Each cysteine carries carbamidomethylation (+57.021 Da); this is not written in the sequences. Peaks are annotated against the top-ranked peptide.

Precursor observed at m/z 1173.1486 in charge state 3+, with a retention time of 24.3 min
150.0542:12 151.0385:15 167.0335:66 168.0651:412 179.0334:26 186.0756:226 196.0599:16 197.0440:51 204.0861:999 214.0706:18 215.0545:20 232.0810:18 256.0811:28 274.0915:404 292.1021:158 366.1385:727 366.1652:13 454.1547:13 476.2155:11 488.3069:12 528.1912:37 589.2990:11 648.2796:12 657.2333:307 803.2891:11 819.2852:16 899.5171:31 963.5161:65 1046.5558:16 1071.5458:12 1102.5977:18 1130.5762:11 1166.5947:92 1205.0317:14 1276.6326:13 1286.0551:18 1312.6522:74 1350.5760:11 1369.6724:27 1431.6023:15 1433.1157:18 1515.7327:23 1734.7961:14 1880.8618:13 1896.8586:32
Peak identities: HexNAc-2H2O oxonium at 168.07 | HexNAc-H2O oxonium at 186.08 | HexNAc oxonium at 204.09 | NeuAc-H2O oxonium at 274.09 | NeuAc oxonium at 292.10 | HexHexNAc oxonium at 366.14 | b4 at 476.22 | y4 at 488.31 | Hex2HexNAc oxonium at 528.19 | b5 at 589.30 | HexHexNAcNeuAc oxonium at 657.23 | Y0 at 963.52 | Y1 at 1166.59 | Y1+Fuc at 1312.65 | Y2 at 1369.67 | Y2+Fuc at 1515.73
Peptide candidates:
1. N[Glycan:HexNAc5Hex5Fuc1NeuAc2]M[Oxidation]TLLVEK | high
Calculated monoisotopic mass: 3516.4204 Da | Precursor error: +1.0 ppm | Matched intensity: 86% | Cleavages seen: 2 of 7 | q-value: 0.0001 | Neutral mass: 3516.424 Da | Stretches of unproven order: N1-L4, V6-K8

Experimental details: Peptides were produced with trypsin as the protease. Fragmentation: HCD.